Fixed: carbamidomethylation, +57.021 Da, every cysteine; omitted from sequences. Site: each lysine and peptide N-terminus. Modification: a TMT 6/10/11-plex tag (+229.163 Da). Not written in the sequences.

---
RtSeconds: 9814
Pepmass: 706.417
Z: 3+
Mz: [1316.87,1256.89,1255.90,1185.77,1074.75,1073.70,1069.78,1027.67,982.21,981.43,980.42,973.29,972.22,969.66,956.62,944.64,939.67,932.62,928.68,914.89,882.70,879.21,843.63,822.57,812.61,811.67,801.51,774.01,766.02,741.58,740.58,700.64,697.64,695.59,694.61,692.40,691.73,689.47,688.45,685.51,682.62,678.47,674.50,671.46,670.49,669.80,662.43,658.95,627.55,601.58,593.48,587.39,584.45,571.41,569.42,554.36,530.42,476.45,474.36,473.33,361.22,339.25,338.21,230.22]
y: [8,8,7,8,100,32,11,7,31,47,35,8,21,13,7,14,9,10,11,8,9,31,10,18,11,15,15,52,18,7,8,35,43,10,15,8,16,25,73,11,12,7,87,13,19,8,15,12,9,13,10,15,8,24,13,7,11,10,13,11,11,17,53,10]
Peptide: MLITIMGTVKPNANR (confidence 99%)
Modified residues: only the fixed ones; Molecular formula: C87[13C]8H167N23[15N]2O24S2; Monoisotopic mass: 2116.2266 Da; Explained intensity: 38%; Protein: Galectin-3 (Lgals3, P16110); Residues the ladder does not order: G7-T8, P11-A13
What each peak is: b1 361.22, y4 or b2 474.36, y5-NH3 554.36, b3-H2O 569.42, y5 571.41, y9-H2O++ 584.45, b3 587.39, y9++ 593.48, y10++ 658.95, b4-H2O 670.49, b4 688.45, b4 M+1 689.47, precursor-H2O+++ 700.64, y12++ 766.02, b10++ 774.01, b5 801.51, y13++ or b11++ 822.57, y14++ 879.21, b13++ 914.89, y6 928.68, b6 932.62, b14++ 972.22, y7 1027.67, y9 1185.77, y10 1316.87

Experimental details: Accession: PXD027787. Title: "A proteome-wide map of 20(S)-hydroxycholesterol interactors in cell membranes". Sample: Mus musculus. Sample details: strain: NIH3T3; material: cell lysate; extract: biotinylated 20(S)-hydroxycholesterol probe pulldown; method: TMT10plex labelling, real-time search. Digestion enzyme: trypsin. Fragmentation by CID. Fragment masses are of low resolution, good to about 0.5 m/z.